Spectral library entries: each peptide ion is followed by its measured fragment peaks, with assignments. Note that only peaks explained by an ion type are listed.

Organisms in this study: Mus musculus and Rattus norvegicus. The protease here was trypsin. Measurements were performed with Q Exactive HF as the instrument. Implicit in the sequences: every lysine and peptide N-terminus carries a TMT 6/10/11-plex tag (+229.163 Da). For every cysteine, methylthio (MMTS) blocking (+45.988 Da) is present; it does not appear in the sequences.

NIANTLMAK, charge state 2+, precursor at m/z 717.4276
mz: 230.1687, int: 100 <cleaved tag>
mz: 344.2108, int: 38 <b(1)>
mz: 457.2946, int: 19 <b(2)>
mz: 708.9144, int: 19 <p-NH3++>
mz: 376.2730, int: 18 <y(1)>
mz: 429.2999, int: 15 <a(2)>
mz: 447.3099, int: 14 <y(2)>
mz: 316.2161, int: 12 <a(1)>
mz: 691.4351, int: 9 <y(4)>
mz: 977.5612, int: 9 <y(7)>
mz: 743.4238, int: 9 <b(5)>
mz: 642.3728, int: 8 <b(4)>
mz: 578.3494, int: 8 <y(3)>
mz: 1090.6517, int: 5 <y(8)>
mz: 528.3320, int: 4 <b(3)>
mz: 430.2855, int: 3 <y(2)-NH3>
Assignment confidence: high

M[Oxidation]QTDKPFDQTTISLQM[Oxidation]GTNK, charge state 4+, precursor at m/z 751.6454
mz: 230.1687, int: 100 <cleaved tag>
mz: 648.3842, int: 53 <y(4)>
mz: 490.3157, int: 37 <y(2)>
mz: 539.7990, int: 34 <b(5)++>
mz: 376.2729, int: 28 <y(1)>
mz: 657.3362, int: 25 <b(4)-CH4SO>
mz: 884.4468, int: 21 <b(11)++>
mz: 975.4981, int: 20 <b(13)-H2O++>
mz: 719.3699, int: 18 <b(8)++>
mz: 875.4415, int: 17 <b(11)-H2O++>
mz: 795.4178, int: 17 <y(5)>
mz: 984.5067, int: 16 <b(13)++>
mz: 940.9903, int: 16 <b(12)++>
mz: 833.9257, int: 15 <b(10)++>
mz: 591.3632, int: 15 <y(3)>
mz: 731.4243, int: 14 <y(5)-CH4SO>
mz: 630.3734, int: 12 <y(4)-H2O>
mz: 783.9045, int: 11 <b(9)++ M+1>
mz: 173.1274, int: 10 <int. IS-CO>
mz: 783.4016, int: 9 <b(9)++>
mz: 859.4760, int: 9 <y(6)-CH4SO>
mz: 721.3337, int: 9 <b(4)>
mz: 453.2354, int: 8 <y(6)-H2O++>
mz: 1032.0394, int: 8 <b(14)-H2O++>
mz: 201.1221, int: 8 <int. IS>
mz: 923.4794, int: 7 <y(6)>
mz: 360.1536, int: 6 <int. PFD>
mz: 473.2893, int: 6 <y(2)-NH3>
mz: 1105.0752, int: 6 <b(15)++>
mz: 932.4839, int: 6 <b(12)-NH3++>
mz: 661.8572, int: 6 <b(7)++>
mz: 717.4113, int: 5 <int. DKPF>
mz: 824.9195, int: 5 <b(10)-H2O++>
mz: 906.4449, int: 5 <y(6)-NH3>
mz: 777.4067, int: 5 <y(5)-H2O>
mz: 441.2650, int: 4 <b(2)-CH4SO>
mz: 931.9819, int: 4 <b(12)-H2O++>
mz: 377.2024, int: 4 <b(1)>
Assignment confidence: high